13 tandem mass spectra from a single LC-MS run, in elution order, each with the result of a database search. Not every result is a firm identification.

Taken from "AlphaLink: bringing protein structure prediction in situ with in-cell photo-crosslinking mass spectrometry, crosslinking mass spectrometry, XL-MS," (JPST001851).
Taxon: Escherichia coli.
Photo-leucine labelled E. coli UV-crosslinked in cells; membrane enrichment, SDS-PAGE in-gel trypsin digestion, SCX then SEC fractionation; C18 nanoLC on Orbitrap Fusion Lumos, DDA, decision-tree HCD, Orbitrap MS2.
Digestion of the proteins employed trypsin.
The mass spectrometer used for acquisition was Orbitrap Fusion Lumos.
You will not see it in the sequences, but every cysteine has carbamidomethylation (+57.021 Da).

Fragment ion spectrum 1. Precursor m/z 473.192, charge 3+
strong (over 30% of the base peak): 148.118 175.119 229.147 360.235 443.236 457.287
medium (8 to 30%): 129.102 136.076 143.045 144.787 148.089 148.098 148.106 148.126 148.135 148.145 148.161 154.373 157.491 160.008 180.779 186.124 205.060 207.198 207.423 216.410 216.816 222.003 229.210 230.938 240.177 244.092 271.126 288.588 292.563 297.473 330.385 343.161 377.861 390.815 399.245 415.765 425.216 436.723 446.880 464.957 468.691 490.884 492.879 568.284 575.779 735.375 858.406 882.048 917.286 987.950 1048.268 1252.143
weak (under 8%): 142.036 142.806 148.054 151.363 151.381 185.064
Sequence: unassigned

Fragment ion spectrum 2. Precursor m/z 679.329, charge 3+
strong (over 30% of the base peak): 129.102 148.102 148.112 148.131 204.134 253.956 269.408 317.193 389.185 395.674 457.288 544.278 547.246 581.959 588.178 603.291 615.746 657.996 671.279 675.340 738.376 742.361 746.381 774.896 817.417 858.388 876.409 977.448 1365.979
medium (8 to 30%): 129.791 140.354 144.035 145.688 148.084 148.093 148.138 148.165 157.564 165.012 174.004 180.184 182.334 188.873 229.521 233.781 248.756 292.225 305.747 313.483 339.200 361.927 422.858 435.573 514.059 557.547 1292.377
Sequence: MGMLEVRELLCERDER [0.50]
Explained peaks:
b7: 817.417
b14-17^2+: 858.388
y7: 977.448

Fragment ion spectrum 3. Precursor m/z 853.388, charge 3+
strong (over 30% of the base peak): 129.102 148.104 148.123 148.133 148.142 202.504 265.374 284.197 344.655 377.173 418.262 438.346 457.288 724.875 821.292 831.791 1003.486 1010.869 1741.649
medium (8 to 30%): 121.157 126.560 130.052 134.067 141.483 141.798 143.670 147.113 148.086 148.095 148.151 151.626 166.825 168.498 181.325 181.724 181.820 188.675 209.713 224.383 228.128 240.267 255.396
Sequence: no confident match

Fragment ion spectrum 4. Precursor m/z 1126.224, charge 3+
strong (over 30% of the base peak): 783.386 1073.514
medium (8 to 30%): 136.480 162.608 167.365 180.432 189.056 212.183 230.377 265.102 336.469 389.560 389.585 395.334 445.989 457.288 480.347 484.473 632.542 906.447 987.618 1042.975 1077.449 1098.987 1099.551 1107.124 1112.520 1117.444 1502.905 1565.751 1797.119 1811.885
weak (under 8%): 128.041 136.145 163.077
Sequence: unknown

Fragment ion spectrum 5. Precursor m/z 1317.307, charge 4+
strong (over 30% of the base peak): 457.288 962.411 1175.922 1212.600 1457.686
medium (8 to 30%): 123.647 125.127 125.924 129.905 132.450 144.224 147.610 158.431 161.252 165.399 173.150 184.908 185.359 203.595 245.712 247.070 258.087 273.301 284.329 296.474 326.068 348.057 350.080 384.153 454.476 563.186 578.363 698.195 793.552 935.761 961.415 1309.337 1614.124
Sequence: unassigned

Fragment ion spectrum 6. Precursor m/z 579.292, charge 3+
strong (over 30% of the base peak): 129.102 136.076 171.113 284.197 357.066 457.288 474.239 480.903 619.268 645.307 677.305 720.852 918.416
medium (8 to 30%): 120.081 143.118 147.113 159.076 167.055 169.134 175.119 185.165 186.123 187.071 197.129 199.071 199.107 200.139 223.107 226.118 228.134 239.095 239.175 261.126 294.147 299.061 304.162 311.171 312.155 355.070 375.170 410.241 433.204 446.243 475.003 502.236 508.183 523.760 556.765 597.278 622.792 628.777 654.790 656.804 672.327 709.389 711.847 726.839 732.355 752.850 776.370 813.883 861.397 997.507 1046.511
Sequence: VALVPTMGNLHDGHM[Oxidation]K [0.60]; else VALVPTM[Oxidation]GNLHDGHMK [0.30]
Explained peaks (top candidate):
y1-18: 129.102
a2: 143.118
y1: 147.113
b2: 171.113
b3: 284.197
y2: 294.147
y11^2+: 628.777
y12-64^2+: 645.307
y12^2+: 677.305
y13^2+: 726.839

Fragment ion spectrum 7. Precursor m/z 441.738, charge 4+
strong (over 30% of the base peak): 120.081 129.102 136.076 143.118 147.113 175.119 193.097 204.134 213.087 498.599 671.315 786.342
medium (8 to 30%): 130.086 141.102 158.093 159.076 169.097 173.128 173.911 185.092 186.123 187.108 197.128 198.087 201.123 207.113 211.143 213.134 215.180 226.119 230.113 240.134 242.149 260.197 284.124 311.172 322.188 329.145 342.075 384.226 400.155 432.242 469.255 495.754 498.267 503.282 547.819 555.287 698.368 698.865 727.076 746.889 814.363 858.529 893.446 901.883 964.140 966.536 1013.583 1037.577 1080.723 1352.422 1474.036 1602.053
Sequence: not identified

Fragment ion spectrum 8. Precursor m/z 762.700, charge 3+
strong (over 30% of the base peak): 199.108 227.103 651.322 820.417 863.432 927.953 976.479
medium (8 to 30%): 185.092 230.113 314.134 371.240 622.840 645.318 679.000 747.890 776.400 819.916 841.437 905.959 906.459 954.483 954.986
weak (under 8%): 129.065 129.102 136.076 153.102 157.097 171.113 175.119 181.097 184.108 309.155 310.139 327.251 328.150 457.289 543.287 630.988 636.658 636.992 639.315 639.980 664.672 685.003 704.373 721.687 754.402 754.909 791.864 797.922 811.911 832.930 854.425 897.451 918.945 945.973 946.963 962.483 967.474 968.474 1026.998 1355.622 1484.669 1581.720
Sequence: not identified

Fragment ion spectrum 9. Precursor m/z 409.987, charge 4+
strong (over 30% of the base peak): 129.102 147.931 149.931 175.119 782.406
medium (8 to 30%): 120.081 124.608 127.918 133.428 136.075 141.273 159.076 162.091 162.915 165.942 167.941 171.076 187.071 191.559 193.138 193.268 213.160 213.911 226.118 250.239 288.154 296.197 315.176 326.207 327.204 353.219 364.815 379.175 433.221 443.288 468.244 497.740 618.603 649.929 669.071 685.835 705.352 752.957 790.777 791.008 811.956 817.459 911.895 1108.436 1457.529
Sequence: none found

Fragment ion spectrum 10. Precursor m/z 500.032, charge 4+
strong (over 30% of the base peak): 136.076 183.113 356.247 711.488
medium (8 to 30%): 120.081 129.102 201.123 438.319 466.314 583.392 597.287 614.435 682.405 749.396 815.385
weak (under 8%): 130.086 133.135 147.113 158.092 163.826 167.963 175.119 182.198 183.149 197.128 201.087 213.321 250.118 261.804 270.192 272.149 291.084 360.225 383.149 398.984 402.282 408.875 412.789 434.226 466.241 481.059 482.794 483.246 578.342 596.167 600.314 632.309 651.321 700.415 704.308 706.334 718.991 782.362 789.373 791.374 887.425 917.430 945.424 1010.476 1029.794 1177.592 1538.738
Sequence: EVMNHITANYLPLVVRK [0.90]
Mods: none | Bond coverage: 6 of 16 | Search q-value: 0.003 | Residues the ladder does not order: E1-N9, L13-V14, V15-R16
Explained peaks:
y1-18: 129.102
y1-17: 130.086
immonium Y: 136.076
y1: 147.113
a2: 201.123
y6^2+: 356.247
int(MNH): 383.149
y3: 402.282
y7^2+: 412.789
int(NHIT): 466.241
y5: 614.435
b6-18: 706.334
y6: 711.488
b9: 1010.476

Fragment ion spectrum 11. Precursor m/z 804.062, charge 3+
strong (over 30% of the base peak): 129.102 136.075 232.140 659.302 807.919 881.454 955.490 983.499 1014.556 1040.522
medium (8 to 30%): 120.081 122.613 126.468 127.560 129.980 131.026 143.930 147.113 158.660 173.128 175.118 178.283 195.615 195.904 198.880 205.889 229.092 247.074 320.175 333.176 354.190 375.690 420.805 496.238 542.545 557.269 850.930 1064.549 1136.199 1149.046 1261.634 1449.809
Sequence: IGCNGFFPFQIRPGKNETDGR [0.90]
Mods: only the fixed ones | Bond coverage: 7 of 20 | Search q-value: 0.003 | Residues the ladder does not order: G2-C3, G5-F6, P8-D19
Explained peaks:
immonium F: 120.081
y1: 175.118
y2: 232.140
y14^2+: 807.919
y15^2+: 881.454
y17^2+: 983.499
y18^2+: 1040.522
y20^2+: 1149.046

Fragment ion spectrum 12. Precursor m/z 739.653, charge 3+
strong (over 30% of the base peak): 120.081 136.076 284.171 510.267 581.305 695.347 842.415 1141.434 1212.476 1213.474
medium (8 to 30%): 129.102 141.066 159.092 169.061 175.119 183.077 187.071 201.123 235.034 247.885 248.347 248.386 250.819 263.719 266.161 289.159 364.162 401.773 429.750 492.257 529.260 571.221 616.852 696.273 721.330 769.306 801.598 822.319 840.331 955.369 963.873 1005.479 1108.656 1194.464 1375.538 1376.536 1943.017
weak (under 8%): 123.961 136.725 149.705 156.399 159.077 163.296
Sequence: unknown

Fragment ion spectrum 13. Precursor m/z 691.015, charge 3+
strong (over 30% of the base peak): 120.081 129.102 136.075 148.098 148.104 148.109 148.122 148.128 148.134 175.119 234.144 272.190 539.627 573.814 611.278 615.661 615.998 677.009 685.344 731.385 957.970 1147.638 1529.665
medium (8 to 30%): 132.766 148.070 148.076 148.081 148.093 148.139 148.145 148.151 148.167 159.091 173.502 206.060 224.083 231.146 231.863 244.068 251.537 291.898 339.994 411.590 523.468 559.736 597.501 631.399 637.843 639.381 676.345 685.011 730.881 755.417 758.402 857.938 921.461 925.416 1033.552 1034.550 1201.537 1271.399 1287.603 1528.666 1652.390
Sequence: [Gln->pyro-Glu]-QDIDRWQSTSVNDVLRR [0.90]
Mods: cyclisation to pyroglutamate on the N-terminus | Bond coverage: 6 of 16 | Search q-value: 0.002 | Residues the ladder does not order: Q1-D2, I3-R5, S8-D13, V14-R16
Explained peaks:
immonium W: 159.091
y1: 175.119
y4^2+: 272.190
y10^2+: 573.814
b5: 611.278
y15^3+: 615.661
y15^3+ 13C: 615.998
y11^2+: 637.843
prec-18^3+: 685.011
prec-17^3+: 685.344
y12^2+: 730.881
y12^2+ 13C: 731.385
y6-17: 755.417
y14-17^2+: 857.938
b7: 925.416
b13: 1528.666
b13 13C: 1529.665